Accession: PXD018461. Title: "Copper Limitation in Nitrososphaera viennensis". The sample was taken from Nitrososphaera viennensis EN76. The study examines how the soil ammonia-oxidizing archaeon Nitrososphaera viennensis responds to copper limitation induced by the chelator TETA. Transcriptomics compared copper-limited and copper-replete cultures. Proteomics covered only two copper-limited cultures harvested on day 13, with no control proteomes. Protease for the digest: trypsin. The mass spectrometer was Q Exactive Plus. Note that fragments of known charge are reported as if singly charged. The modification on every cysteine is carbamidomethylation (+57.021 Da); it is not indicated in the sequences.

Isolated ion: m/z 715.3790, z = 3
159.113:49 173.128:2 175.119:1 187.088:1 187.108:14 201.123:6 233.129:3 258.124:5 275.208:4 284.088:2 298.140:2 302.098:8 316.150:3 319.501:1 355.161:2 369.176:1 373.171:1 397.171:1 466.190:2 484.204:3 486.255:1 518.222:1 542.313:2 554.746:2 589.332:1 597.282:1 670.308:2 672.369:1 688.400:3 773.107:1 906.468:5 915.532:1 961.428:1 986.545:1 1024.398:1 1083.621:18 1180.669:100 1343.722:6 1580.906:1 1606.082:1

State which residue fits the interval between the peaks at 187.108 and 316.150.
They sit 129.042 apart, and that matches glutamate (E) (residue mass 129.043).

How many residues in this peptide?
Peptide length = 20 residues.

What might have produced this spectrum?
#1 SVEGDLSLYPPANIVNAEKK (prob. 0.98)

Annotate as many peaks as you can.
159.113 a2; 173.128 int(LS-CO); 187.108 b2; 201.123 int(LS); 275.208 y2; 284.088 int(EGD-H2O); 298.140 b3-H2O; 302.098 int(EGD); 316.150 b3; 355.161 b4-H2O; 373.171 b4; 542.313 y10++; 589.332 y5; 670.308 b7-H2O; 672.369 y12++; 688.400 y6; 915.532 y8; 1083.621 y10; 1180.669 y11; 1343.722 y12

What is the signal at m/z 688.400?
Peak at m/z 688.400, assigned y6: the last 6 residues (VNAEKK), charge 1+.